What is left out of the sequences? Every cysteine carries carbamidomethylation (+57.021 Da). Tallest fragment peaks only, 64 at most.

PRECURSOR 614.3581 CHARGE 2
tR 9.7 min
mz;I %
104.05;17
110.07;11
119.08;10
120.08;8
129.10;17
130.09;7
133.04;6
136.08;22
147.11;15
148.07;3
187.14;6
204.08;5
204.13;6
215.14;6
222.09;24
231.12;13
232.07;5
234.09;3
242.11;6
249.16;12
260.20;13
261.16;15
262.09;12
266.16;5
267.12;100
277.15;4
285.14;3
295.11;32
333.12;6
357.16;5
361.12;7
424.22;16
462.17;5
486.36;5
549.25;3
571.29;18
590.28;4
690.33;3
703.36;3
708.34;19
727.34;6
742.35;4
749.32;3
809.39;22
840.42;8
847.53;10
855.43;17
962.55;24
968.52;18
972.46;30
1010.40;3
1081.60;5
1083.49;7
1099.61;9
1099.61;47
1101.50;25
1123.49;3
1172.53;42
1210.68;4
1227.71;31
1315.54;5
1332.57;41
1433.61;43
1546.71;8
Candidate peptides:
  KHDFVDLIIK [99%]
Error: -0.5 ppm; Share of listed intensity explained: 26%; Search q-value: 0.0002; Stretches of unproven order: F4-D6
Interpreted peaks:
- Imm-H, 110.07
- Imm-F, 120.08
- y_1-H2O, 129.10
- y_1-NH3, 130.09
- y_1, 147.11
- y_2, 260.20
- b_2, 266.16
- y_4, 486.36
- b_6, 742.35
- y_7, 847.53
- b_7, 855.43
- y_8, 962.55
- b_8, 968.52
- b_9, 1081.60
- y_9, 1099.61
- precursor, 1227.71

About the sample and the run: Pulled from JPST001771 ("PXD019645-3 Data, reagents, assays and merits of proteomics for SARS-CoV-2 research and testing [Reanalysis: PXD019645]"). Recorded for this sample: material: cells. Proteins were digested with trypsin. Run on Orbitrap Fusion Lumos.